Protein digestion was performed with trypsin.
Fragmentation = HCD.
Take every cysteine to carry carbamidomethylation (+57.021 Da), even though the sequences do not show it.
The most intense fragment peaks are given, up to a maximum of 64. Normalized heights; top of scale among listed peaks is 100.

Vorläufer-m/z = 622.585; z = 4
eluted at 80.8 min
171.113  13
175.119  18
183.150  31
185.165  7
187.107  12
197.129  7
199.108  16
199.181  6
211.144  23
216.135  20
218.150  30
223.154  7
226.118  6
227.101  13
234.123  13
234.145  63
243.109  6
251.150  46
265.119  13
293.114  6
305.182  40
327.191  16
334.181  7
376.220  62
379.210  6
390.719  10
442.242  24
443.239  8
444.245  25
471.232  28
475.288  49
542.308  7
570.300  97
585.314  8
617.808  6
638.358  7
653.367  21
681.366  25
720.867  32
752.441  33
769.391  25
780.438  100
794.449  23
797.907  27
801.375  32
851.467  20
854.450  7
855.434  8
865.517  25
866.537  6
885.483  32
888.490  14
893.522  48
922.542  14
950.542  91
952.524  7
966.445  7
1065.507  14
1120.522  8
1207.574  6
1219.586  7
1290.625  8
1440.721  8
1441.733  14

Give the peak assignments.
internal-LG at 171.113 | internal-PL-28 at 183.150 | internal-PE-28 at 199.108 | internal-PL at 211.144 | y2-18 at 216.135 | internal-QP at 226.118 | internal-PE at 227.101 | y2 at 234.145 | y3 at 305.182 | b6^2 at 334.181 | y4 at 376.220 | b7^2 at 390.719 | b4 at 442.242 | internal-GERQ at 471.232 | y5 at 475.288 | a5 at 542.308 | b5 at 570.300 | y13^2 at 720.867 | a7 at 752.441 | y14^2 at 769.391 | b7 at 780.438 | y15^2 at 797.907 | y16^2 at 854.450 | b8 at 893.522 | b9 at 950.542 | y13 at 1440.721 | y13 M+1 at 1441.733

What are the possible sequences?
VGERQPLLGPPESMREHVVAASK
Est. probability: 99%

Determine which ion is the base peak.
m/z 780.438, ion b7, the first 7 residues (VGERQPL), charge 1+.

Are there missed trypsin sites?
2, namely after R4 and R15.

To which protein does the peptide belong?
Eukaryotic translation initiation factor 3 subunit C-like protein (EIF3CL, B5ME19), residues 721 to 743 (shared; other genes: 1).

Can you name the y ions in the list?
y2, y3, y4, y5, y13, y14, y15 and y16.